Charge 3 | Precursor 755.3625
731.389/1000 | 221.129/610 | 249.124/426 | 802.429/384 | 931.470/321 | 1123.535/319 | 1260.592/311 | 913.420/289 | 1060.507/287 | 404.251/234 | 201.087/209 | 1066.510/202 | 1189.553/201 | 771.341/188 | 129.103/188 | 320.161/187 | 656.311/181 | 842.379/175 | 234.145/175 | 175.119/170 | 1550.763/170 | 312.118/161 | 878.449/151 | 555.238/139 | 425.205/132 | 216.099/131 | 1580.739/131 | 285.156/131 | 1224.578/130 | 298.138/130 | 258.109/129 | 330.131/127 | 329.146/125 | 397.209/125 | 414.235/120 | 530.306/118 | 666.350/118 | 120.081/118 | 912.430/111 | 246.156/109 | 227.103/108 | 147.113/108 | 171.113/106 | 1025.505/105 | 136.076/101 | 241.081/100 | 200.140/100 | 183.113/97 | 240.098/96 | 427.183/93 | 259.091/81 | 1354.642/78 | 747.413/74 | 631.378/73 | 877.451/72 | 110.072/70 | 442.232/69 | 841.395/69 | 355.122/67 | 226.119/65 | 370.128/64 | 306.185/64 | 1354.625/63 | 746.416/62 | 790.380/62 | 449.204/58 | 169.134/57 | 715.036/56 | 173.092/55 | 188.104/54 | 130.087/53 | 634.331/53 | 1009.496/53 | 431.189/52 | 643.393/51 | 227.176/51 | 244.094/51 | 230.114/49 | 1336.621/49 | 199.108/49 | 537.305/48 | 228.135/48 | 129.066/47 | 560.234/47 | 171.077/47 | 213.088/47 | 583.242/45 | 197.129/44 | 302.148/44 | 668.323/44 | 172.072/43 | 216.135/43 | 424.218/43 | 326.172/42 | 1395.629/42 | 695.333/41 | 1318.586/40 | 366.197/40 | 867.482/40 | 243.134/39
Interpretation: QEALLEPEAEQIAAN[Deamidated]GSHEAR
ID confidence: secure
Runners-up: nothing close
Chemical formula: C94H150N28O37 | Share of listed intensity explained: 24% | From protein: Phenylalanine--tRNA ligase alpha subunit (SMACR_09396, A0A8S8ZH54) | Measured neutral mass: 2263.066 Da | Residues the ladder does not order: Q1-E2, L5-E6, P7-E8, A9-I12, G16-H18
Annotated peaks:
110.07: immonium H
175.12: y1
188.10: y3++
230.11: a2
240.10: b2-H2O
241.08: b2-NH3
244.09: int AN[Deamidated]G
246.16: y2
258.11: b2
312.12: b3-NH3
329.15: b3
330.13: int EAE
414.24: a4
424.22: b4-H2O
425.21: b4-NH3
427.18: int EPEA
442.23: b4
537.31: b5-H2O
656.31: y6
666.35: b6-H2O
668.32: int PEAEQI
771.34: y7
842.38: y8
913.42: y9
1336.62: y13-H2O
1354.64: y13
1580.74: y15

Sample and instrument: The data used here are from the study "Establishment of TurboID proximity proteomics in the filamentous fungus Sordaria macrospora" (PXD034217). The sample originates from Sordaria macrospora. The sample: material: mycelium; medium: Sordaria Westergaard's medium with 50 nM biotin and 40 mg/L arginine; time: 4 days growth; treatment: biotin boost 10 µM, 30 min; extract: biotin affinity purification (Strep-Tactin). The sample was digested using trypsin. Instrument = Q Exactive HF. These are deconvoluted peaks, so an ion of higher charge, the precursor included, can appear at its 1+ m/z.